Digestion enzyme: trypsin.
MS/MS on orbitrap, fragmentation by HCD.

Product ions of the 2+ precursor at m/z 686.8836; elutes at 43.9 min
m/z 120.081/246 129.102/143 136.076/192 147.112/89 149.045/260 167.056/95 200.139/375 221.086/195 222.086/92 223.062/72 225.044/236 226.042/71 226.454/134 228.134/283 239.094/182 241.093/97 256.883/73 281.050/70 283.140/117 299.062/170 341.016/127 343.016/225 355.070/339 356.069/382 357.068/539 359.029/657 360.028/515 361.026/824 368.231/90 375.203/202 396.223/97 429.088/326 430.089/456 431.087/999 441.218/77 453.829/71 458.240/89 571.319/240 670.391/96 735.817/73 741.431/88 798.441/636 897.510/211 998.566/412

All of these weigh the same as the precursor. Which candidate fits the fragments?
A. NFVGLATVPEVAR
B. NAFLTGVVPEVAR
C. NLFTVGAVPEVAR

C: NLFTVGAVPEVAR.

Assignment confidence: 0.99
Marked peaks:
798.441 y8
998.566 y10
200.139 a2
228.134 b2
120.081 Imm-F
571.319 y5
897.510 y9
375.203 b3
670.391 y6
458.240 b4-H2O
741.431 y7